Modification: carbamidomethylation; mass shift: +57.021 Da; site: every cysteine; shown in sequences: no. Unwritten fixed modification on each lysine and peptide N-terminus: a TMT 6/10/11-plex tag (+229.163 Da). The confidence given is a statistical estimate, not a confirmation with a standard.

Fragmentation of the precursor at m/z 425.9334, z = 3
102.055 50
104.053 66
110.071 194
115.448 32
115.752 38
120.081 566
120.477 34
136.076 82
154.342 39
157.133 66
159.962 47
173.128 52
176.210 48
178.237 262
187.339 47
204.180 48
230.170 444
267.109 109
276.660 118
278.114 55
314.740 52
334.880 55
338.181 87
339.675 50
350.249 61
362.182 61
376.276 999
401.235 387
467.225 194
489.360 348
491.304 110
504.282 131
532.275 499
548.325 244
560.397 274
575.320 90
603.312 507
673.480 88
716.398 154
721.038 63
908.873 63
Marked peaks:
- y1 +K, 376.276
- y2 +I, 489.360
- y3 +A, 560.397
- y4 +L, 673.480
- b2 +GN, 401.235
- b3 +M, 532.275
- b4 +A, 603.312
- b5 +L, 716.398
- a3, 504.282
- a4, 575.320
- immonium M, 104.053
- whole tag, 230.170
Peptide call: GNMALAIK, high
Modified residues: only the fixed ones; Calculated mass: 1274.7786 Da; Matched intensity: 58%; Bond coverage: 6 of 7; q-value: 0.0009; Source protein: Hydroxysteroid dehydrogenase-like protein 2 (HSDL2, A0ABI7WWQ2); Protein positions: 401-408; Protein's organism: Felis catus; Neutral mass: 1274.778 Da

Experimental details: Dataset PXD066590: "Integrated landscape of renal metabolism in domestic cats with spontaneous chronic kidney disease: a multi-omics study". Source organism: Felis catus. Sample conditions: material: kidney medulla. The proteins underwent trypsin digestion. Mass spectrometer used: Orbitrap Fusion Lumos.